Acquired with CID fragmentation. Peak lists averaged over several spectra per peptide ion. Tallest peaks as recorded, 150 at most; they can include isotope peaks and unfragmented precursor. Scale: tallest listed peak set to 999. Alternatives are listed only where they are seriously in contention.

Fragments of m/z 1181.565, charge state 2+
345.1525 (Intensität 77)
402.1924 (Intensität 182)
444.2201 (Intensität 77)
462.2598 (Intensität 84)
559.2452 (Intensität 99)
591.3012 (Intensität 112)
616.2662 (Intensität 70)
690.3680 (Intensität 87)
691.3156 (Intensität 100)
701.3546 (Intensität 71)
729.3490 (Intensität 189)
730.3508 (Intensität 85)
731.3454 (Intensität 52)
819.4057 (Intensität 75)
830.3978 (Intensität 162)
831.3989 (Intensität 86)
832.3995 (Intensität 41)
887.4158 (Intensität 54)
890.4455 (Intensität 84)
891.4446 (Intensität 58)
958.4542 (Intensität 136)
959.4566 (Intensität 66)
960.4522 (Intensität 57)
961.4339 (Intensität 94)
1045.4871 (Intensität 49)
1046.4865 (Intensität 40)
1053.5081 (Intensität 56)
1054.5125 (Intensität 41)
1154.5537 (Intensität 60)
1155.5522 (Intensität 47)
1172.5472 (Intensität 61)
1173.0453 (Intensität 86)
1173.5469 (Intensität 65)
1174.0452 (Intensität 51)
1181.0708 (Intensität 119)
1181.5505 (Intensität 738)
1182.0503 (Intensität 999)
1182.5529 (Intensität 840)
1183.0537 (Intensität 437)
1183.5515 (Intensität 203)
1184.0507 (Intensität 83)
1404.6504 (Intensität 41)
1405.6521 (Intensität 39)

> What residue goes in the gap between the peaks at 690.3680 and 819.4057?
Subtraction gives 129.0377, which matches the residue mass of glutamate (E) (129.0426).

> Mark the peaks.
y4+ at 462.2598, y5+ +E at 591.3012, y6+ +V at 690.3680, y7+ +E at 819.4057, y8+ +A at 890.4455, y9+ +Y at 1053.5081, y10+ +T at 1154.5537, y12+ +SY at 1404.6504, b3+ +AC(+57.02)L at 345.1525, b4+ +V at 444.2201, b5+ +D at 559.2452, b6+ +G at 616.2662, b7+ +L at 729.3490, b8+ +T at 830.3978, b9+ +G at 887.4158, b10+ +A at 958.4542, b11+ +S at 1045.4871, a7+ at 701.3546, parent-H2O++ at 1172.5472, parent++ at 1181.5505, b7+ iso1 at 730.3508, b7+ iso2 at 731.3454, b8+ iso1 at 831.3989, b8+ iso2 at 832.3995, y8+ iso1 at 891.4446, b10+ iso1 at 959.4566, b10+ iso2 at 960.4522, b11+ iso1 at 1046.4865, y9+ iso1 at 1054.5125, y10+ iso1 at 1155.5522, parent-H2O++ iso1 at 1173.0453, parent-H2O++ iso2 at 1173.5469, parent-H2O++ iso3 at 1174.0452, parent++ iso1 at 1182.0503, parent++ iso2 at 1182.5529, parent++ iso3 at 1183.0537, y12+ iso1 at 1405.6521

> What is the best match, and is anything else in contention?
AC(+57.02)LVDGLTGASYTYAEVESLSR
Conf.: high, 99%
Other contenders: -

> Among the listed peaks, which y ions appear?
y4, y5, y6, y7, y8, y9, y10 and y12.

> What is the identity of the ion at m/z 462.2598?
You are looking at y4+ at m/z 462.2598, which corresponds to the last 4 residues (SLSR), charge 1+.

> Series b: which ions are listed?
b3, b4, b5, b6, b7, b8, b9, b10 and b11.